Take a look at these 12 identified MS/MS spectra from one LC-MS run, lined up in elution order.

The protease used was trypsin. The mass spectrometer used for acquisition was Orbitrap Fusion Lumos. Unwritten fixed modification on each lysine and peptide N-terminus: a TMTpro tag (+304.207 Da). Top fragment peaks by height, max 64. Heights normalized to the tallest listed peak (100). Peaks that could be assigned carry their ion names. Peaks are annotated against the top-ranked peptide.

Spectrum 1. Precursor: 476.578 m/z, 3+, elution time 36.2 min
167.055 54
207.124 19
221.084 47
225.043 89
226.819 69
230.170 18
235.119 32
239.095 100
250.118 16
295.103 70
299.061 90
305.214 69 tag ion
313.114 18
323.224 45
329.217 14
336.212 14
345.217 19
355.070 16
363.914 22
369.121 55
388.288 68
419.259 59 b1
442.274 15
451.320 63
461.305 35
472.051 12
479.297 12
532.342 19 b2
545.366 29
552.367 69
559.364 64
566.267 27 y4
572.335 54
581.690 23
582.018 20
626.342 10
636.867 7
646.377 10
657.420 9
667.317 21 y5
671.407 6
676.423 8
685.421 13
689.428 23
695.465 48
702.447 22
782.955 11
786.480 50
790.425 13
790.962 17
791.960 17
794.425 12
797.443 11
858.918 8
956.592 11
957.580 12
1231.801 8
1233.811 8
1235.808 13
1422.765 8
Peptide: NLNDTNYNR, probability 0.90
Calculated monoisotopic mass: 1426.7125 Da
Matched intensity: 11%

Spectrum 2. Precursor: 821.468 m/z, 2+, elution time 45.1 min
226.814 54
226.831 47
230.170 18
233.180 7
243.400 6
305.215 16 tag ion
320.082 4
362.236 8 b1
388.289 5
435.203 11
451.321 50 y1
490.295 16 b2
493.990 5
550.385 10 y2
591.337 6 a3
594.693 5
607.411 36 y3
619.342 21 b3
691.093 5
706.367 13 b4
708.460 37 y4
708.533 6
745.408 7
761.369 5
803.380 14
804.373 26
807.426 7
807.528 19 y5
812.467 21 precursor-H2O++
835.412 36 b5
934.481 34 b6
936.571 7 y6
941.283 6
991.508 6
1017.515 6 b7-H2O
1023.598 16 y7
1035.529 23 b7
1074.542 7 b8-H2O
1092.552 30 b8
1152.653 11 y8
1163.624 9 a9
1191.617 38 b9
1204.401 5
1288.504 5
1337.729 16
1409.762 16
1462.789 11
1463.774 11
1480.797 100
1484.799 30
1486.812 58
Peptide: GQESEVTGVK, probability 0.99
Calculated monoisotopic mass: 1640.9230 Da
Matched intensity: 48%

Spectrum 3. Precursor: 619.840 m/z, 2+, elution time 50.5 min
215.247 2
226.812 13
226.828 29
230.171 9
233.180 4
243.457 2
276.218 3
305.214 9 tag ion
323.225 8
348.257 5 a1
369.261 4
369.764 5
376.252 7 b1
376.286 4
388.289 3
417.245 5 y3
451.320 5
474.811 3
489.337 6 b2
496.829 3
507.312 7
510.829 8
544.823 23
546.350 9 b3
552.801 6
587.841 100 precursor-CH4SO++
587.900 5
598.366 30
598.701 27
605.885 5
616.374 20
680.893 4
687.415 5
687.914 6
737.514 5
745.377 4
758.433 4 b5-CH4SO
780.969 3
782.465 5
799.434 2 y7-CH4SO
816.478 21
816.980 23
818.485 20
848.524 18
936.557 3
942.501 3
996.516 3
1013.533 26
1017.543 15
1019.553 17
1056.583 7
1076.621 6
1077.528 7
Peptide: ALGM(+15.99)ELER, probability 0.90
Calculated monoisotopic mass: 1237.6661 Da
Matched intensity: 26%

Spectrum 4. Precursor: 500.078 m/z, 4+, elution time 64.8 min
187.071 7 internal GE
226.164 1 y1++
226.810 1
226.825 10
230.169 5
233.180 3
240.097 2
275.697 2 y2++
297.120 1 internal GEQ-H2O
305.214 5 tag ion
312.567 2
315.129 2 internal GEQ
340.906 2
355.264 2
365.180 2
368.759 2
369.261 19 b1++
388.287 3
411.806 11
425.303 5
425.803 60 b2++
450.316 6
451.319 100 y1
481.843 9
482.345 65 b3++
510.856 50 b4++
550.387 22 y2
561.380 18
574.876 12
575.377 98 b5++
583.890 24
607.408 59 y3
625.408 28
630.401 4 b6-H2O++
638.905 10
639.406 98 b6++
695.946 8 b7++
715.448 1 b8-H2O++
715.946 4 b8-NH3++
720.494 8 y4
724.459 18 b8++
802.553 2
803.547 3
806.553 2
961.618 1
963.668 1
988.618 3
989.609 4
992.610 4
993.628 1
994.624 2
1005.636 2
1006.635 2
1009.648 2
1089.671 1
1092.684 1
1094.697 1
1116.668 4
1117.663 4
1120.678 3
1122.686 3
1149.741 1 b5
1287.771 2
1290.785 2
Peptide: KIIGEQLGVK, probability 0.99
Calculated monoisotopic mass: 1996.2866 Da
Matched intensity: 75%

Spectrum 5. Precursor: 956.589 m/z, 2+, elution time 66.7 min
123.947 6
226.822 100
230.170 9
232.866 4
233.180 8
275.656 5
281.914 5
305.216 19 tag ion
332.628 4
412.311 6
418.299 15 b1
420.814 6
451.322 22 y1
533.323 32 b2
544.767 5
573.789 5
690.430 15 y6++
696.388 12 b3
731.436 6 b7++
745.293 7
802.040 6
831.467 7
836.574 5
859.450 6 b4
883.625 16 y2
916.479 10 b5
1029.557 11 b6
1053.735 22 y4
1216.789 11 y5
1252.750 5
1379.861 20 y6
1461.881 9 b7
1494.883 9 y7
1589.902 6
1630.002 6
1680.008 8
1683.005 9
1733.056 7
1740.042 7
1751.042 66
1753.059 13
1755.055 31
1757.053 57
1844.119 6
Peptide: LDYYGLKK, probability 0.99
Calculated monoisotopic mass: 1911.1651 Da
Matched intensity: 36%

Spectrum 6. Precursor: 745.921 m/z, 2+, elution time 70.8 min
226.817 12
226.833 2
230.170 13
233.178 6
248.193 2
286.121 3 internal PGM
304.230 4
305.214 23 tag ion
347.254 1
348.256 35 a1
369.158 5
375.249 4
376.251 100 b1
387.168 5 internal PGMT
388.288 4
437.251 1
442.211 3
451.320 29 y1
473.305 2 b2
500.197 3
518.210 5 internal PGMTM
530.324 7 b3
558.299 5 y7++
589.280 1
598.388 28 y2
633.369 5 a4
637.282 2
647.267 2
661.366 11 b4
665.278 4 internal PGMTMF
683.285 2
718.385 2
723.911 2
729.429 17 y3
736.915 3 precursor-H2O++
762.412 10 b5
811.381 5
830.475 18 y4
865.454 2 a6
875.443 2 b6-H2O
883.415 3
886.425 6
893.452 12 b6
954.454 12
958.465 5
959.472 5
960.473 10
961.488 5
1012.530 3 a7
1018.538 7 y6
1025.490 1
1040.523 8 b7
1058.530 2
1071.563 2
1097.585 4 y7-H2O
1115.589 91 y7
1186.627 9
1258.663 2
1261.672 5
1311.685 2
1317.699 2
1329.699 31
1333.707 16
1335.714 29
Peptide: APGMTMFK, probability 0.99
Calculated monoisotopic mass: 1489.8282 Da
Matched intensity: 66%

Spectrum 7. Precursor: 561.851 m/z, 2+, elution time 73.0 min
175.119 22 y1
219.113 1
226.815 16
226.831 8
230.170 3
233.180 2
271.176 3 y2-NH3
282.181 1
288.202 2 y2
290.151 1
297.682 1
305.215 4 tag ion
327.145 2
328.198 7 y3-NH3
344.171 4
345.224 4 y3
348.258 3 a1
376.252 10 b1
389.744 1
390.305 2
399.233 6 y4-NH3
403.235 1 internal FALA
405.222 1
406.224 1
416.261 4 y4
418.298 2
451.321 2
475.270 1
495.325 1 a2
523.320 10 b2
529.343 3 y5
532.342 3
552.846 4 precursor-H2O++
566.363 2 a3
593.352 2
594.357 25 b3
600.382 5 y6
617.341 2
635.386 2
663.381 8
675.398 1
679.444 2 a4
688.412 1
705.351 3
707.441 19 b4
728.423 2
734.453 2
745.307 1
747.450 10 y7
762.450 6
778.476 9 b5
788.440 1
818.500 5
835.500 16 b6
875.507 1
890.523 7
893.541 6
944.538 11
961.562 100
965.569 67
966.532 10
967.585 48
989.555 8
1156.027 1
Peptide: AFALAGLR, probability 0.99
Calculated monoisotopic mass: 1121.6882 Da
Matched intensity: 33%
Probably mixed in: LGGMVWR [z=2] - 532.342 = b3, 663.381 = b4, 705.351 = y6, 762.450 = b5

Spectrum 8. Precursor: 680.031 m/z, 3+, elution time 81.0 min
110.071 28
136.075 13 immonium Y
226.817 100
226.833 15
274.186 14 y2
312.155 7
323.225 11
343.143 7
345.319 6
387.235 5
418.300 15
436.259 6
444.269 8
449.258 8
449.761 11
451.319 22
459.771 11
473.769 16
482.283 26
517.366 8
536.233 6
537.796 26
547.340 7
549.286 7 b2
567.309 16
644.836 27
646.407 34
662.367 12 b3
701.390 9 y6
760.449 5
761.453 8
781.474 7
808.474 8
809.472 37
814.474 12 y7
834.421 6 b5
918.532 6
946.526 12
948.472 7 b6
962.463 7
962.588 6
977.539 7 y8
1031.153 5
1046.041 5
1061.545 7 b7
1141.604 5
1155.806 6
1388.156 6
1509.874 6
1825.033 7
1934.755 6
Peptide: DELGDNLYIAQLDVR, probability 0.90
Calculated monoisotopic mass: 2037.0703 Da
Matched intensity: 14%

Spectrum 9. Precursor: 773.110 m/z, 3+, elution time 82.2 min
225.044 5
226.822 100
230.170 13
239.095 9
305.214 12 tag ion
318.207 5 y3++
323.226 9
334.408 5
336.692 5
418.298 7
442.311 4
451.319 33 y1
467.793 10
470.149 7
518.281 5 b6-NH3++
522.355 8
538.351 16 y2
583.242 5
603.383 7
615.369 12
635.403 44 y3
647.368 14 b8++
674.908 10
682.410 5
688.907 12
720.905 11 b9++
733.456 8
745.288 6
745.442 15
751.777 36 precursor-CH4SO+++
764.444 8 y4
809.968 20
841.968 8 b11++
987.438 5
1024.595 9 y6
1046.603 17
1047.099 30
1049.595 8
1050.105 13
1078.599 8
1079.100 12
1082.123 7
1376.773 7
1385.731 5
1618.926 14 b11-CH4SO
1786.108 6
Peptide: TVRPM(+15.99)FLQFIEPSK, probability 0.90
Calculated monoisotopic mass: 2316.3161 Da
Matched intensity: 35%

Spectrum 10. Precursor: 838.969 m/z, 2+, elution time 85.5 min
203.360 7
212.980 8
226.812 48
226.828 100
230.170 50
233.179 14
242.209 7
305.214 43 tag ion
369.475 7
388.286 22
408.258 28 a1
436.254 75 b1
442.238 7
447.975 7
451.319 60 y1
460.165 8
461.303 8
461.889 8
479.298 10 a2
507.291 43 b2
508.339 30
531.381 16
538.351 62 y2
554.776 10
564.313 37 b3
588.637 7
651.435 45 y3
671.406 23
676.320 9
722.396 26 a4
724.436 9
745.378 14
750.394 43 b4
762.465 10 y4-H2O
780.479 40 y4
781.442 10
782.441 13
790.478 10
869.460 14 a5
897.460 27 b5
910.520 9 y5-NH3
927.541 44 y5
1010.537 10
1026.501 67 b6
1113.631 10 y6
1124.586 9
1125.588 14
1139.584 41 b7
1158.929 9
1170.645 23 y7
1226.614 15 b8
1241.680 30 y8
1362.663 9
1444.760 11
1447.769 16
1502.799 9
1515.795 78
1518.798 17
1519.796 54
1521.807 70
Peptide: MAGWFELSK, probability 0.99
Calculated monoisotopic mass: 1675.9253 Da
Matched intensity: 51%

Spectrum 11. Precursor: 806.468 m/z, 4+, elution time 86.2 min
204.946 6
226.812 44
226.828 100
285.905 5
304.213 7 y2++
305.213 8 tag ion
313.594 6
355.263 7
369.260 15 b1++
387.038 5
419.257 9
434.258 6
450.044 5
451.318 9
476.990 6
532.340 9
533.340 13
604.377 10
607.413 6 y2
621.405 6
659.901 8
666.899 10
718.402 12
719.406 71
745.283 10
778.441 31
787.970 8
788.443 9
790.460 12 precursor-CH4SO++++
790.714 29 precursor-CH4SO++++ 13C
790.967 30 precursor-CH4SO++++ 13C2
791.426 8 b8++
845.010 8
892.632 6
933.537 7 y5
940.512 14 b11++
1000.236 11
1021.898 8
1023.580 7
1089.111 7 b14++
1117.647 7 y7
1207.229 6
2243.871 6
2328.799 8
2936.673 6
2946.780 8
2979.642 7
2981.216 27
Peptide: KPM(+15.99)LWDADALNLLAINPDKR, probability 0.90
Calculated monoisotopic mass: 3221.8416 Da
Matched intensity: 23%

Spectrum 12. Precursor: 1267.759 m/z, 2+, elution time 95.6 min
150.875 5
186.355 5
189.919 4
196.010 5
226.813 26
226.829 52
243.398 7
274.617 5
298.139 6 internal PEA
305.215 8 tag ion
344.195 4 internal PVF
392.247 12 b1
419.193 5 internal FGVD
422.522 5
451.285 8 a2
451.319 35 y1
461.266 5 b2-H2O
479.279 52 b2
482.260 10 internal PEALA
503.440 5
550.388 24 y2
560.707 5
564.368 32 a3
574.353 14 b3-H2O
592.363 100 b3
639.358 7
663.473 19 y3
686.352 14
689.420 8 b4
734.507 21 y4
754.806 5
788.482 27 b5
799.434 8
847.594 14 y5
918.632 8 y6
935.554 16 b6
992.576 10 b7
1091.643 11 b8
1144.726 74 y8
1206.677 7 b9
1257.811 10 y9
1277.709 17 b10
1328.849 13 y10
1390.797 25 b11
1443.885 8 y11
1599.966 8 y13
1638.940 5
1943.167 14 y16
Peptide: SSIPVFGVDALPEALALVK, probability 0.99
Calculated monoisotopic mass: 2533.5017 Da
Matched intensity: 79%